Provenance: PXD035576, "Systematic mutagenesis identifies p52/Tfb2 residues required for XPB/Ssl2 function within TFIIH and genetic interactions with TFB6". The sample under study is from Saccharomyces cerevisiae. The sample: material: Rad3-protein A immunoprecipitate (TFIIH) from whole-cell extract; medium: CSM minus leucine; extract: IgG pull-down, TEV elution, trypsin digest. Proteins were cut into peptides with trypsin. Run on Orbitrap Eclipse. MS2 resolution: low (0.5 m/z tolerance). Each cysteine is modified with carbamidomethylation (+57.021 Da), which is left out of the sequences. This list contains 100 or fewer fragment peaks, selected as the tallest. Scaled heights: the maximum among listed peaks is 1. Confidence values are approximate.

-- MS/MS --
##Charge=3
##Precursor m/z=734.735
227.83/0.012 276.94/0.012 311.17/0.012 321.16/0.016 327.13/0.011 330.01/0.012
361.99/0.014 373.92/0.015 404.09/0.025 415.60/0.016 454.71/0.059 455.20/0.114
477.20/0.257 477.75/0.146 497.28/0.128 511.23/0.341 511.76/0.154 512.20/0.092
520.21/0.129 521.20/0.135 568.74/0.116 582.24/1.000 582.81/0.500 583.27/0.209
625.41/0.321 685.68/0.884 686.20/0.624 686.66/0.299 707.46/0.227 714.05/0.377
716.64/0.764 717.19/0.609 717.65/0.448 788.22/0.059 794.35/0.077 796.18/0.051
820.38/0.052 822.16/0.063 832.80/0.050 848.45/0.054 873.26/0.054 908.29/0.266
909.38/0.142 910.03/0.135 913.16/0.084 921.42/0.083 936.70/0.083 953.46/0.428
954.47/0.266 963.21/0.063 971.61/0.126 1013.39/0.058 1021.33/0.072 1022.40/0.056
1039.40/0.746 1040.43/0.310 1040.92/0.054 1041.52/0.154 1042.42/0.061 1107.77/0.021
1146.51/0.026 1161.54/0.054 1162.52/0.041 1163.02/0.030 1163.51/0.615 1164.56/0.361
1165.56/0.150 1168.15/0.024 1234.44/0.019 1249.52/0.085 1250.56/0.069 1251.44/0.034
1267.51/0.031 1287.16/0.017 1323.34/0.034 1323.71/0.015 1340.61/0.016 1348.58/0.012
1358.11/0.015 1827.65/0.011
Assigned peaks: y9++ 477.20 | b9++ 520.21 | b10++ 568.74 | y11++ 582.24 | b11++ 625.41 | b7-NH3+ 822.16 | b8-H2O+ 908.29 | b8-H2O+ iso1 909.38 | b17++ 921.42 | y9+ 953.46 | y9+ iso1 954.47 | b18++ 971.61 | b9-H2O+ 1021.33 | b9+ 1039.40 | b9+ iso1 1040.43 | y11-NH3+ 1146.51 | y11+ 1163.51 | y11+ iso1 1164.56 | b11+ 1249.52 | b11+ iso1 1250.56
Possible peptides: {"NHITEFPSIPLPINGPITNK": "probable, 90%"}
Mods: none
Chemical formula: C101H160N26O29
Calculated mass: 2201.1845 Da
Backbone bonds with an ion: 5 of 19
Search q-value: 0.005
Protein's organism: Saccharomyces cerevisiae
Observed mass: 2201.183 Da